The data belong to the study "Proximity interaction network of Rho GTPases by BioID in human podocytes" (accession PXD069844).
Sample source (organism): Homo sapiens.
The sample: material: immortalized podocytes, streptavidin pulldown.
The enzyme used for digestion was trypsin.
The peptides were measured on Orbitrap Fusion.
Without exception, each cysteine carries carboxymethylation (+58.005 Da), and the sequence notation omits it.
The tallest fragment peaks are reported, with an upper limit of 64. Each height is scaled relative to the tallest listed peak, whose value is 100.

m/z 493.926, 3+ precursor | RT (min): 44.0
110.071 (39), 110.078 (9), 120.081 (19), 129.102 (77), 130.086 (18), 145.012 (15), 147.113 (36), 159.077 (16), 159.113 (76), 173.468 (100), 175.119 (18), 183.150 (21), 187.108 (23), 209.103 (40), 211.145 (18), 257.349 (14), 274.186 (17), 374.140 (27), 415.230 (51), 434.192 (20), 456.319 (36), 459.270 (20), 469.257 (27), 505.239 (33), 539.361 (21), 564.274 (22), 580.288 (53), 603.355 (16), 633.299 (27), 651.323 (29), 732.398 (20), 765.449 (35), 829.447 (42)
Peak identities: 110.071 [imm. H]; 129.102 [y1-H2O]; 130.086 [y1-NH3]; 147.113 [y1]; 159.113 [a2]; 183.150 [int. PL-CO]; 187.108 [b2]; 209.103 [int. AH]; 211.145 [int. PL]; 374.140 [int. PEM[Oxidation]]; 415.230 [y7 2+]; 456.319 [y4]; 539.361 [y5-CH4SO]; 580.288 [b6]; 603.355 [y5]; 651.323 [b7]; 732.398 [y6]; 765.449 [y7-CH4SO]; 829.447 [y7]
Best match: SVAHGQAPEM[Oxidation]PLVK
Confidence: almost certain, 99%
Formula: C64H106N18O20S | Monoisotopic mass: 1478.7551 Da | Bond coverage: 7 of 13 | Source protein: Lysine-rich nucleolar protein 1 (KNOP1, Q1ED39) | Protein positions: 52-65 | Precursor neutral mass: 1478.756 Da | Residues whose order the peaks leave open: S1-V2, A3-Q6, P11-V13